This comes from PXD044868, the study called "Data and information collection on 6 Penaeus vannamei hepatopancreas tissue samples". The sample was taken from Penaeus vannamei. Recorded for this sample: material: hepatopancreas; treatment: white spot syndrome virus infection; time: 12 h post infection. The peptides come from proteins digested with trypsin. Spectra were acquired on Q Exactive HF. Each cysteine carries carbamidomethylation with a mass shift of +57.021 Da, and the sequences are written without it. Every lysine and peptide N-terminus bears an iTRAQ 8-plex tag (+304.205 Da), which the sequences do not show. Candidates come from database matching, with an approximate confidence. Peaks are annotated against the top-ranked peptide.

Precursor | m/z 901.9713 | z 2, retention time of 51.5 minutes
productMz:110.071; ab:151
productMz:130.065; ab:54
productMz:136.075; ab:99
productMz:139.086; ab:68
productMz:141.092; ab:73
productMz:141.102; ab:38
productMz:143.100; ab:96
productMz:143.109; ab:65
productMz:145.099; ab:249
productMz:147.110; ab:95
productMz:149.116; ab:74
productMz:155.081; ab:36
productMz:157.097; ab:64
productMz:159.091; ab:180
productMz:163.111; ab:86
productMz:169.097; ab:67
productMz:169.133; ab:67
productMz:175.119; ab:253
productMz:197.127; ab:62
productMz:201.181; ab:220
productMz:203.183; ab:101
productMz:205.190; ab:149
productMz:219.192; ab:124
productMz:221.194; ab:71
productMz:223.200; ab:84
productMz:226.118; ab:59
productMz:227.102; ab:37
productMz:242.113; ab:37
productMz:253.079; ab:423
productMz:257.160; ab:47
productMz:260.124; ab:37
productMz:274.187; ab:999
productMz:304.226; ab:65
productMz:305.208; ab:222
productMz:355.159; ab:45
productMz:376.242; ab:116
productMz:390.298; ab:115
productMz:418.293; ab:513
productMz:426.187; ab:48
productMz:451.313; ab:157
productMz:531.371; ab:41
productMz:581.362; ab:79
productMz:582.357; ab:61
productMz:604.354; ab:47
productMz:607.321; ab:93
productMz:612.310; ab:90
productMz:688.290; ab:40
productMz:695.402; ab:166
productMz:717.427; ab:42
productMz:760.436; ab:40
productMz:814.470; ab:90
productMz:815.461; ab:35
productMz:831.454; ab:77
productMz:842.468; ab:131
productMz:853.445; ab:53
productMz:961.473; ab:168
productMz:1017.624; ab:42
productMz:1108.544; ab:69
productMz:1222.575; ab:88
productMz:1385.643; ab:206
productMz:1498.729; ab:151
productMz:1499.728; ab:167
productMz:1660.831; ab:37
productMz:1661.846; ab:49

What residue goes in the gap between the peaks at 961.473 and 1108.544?
The residue mass of phenylalanine (F) is 147.068, which matches the gap of 147.071.

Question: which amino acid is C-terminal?
Arginine [R].

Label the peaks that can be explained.
175.12: y1
274.19: y2
607.32: y5
961.47: y8
1108.54: y9
1222.58: y10
1385.64: y11
418.29: b1
581.36: b2
695.40: b3
842.47: b4
257.16: y2-NH3
390.30: a1
814.47: a4
355.16: int(PQE)
688.29: int(PQEAFD)
136.08: immonium Y

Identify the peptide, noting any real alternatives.
IYNFPQEAFDVR
ID confidence: almost certain, 99%
Alternative assignments: none

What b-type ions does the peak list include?
b1, b2, b3 and b4.